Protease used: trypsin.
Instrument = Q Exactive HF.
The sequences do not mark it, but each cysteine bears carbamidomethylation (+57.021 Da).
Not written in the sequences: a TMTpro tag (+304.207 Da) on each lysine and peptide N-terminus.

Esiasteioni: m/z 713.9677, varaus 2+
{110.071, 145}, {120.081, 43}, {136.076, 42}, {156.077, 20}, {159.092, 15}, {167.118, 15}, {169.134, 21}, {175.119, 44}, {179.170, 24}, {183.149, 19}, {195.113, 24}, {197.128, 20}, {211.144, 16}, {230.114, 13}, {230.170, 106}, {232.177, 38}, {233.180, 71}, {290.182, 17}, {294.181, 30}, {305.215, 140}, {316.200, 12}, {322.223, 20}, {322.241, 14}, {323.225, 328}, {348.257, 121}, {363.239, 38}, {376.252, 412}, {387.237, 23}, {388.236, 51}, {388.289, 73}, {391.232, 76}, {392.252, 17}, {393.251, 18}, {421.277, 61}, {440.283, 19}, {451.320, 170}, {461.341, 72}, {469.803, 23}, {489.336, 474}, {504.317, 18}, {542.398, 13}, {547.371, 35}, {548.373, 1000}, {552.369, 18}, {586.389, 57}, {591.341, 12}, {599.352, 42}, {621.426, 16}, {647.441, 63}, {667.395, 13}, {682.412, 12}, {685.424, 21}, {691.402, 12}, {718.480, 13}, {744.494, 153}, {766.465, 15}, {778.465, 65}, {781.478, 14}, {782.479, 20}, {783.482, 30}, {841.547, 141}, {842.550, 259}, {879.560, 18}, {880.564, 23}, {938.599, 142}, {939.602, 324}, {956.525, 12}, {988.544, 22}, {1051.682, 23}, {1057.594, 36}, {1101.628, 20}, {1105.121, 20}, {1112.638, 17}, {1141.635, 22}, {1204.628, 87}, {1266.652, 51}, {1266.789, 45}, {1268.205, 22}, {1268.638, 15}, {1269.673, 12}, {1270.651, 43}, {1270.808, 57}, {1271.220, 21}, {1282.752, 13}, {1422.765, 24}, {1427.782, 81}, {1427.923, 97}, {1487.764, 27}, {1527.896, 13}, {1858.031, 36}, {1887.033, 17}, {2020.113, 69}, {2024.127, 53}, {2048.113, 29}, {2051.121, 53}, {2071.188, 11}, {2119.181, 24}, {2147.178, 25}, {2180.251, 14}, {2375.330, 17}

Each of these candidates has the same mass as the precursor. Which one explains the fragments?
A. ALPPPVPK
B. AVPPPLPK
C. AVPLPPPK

A
For the b and y ions, the match counts are 13 for A, 6 for B and 5 for C.

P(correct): 99%
Labelled peaks: 548.373 = y2 | 489.336 = b2 | 376.252 = b1 | 451.320 = y1 | 744.494 = y4 | 938.599 = y6 | 841.547 = y5 | 305.215 = intact tag | 348.257 = a1 | 391.232 = internal PPPV | 461.341 = a2 | 647.441 = y3 | 421.277 = y5 2+ | 586.389 = b3 | 294.181 = internal PPV | 195.113 = internal PP | 1051.682 = y7 | 469.803 = y6 2+ | 169.134 = internal PV-CO | 197.128 = internal PV | 183.149 = internal LP-CO | 879.560 = b6 | 211.144 = internal LP | 167.118 = internal PP-CO